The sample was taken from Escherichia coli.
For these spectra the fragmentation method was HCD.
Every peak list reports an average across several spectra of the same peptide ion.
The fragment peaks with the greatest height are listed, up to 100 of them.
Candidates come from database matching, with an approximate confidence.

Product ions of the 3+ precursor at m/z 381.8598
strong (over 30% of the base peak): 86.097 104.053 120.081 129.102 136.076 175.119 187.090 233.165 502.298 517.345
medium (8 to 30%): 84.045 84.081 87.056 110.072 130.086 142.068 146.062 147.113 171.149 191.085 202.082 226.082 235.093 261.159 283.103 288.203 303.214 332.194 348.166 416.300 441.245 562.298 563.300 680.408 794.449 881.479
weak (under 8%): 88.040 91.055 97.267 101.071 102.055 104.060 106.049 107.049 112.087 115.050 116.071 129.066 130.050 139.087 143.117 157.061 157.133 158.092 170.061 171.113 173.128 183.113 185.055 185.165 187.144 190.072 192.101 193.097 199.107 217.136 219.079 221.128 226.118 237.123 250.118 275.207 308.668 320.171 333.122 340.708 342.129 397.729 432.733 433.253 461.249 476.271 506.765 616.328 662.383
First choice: MMSNYTLKR
Posterior probability: 99%
Runners-up: none
Modified residues: none
Elemental formula: C48H82N14O14S2
Explained intensity: 47%
Protein's organism: Escherichia coli
Residues the ladder does not order: none
Fragment assignments: 175.119 y1; 303.214 y2; 416.300 y3; 517.345 y4; 680.408 y5; 340.708 y5++; 794.449 y6; 397.729 y6++; 881.479 y7; 441.245 y7++; 506.765 y8++; 158.092 y1-NH3; 332.194 y5-NH3++; 432.733 y7-NH3++; 235.093 a2; 191.085 MS-CO internal; 202.082 SN internal; 219.079 MS internal; 333.122 MSN internal; 84.081 imm K-NH3; 86.097 imm L/I; 87.056 imm N; 104.053 imm M; 112.087 imm R-NH3; 136.076 imm Y